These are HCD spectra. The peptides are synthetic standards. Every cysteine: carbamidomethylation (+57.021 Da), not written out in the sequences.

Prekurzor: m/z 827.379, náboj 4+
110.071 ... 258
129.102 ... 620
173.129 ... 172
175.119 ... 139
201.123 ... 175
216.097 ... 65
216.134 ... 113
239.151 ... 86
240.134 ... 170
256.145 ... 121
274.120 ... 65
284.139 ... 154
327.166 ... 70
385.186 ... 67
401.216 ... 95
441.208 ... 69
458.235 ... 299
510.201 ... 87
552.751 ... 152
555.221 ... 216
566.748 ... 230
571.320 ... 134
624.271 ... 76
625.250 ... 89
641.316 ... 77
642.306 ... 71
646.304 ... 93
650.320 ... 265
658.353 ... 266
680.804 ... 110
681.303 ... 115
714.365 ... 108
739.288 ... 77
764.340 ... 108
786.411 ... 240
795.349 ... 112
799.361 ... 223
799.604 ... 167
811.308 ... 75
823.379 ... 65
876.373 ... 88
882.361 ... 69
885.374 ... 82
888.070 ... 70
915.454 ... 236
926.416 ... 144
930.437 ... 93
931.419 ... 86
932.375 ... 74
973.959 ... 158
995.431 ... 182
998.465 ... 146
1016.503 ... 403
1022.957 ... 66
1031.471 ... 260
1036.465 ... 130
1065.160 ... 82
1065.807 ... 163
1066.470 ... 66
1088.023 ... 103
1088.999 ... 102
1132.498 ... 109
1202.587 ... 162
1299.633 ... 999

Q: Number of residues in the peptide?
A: Residue count: 29.

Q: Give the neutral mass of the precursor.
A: The expression (m/z − 1.00728) × 4 evaluates to 3305.487 Da.

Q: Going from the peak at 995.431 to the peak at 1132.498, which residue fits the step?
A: The peaks are 137.067 apart, matching histidine (H) with residue mass 137.059.

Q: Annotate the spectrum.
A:
y1 175.119
y3 401.216
y4 458.235
y5 571.320
y6 658.353
y7 786.411
y8 915.454
y9 1016.503
y10 1202.587
y11 1299.633
y11^2+ 650.320
y12^2+ 714.365
y16^2+ 930.437
y17^2+ 973.959
y18^2+ 1031.471
b2 201.123
b6 646.304
b9 995.431
b10 1132.498
b10^2+ 566.748
b12^2+ 680.804
b20^3+ 764.340
y4-17 441.208
y18-17^2+ 1022.957
a2 173.129
int SQ 216.097
int SK 216.134
int PW-28 256.145
int PW 284.139
int PWT 385.186
imm. H 110.071
b12^2+ iso1 681.303

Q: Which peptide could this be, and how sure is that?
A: ISDSKDFSDHLDSGCSQKPWTEQSLGPER
Chance of being right: 99%

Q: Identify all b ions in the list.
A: b2, b6, b9, b10, b12 and b20.

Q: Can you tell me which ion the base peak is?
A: The ion at m/z 1299.633 is y11, corresponding to the last 11 residues (PWTEQSLGPER), charge 1+.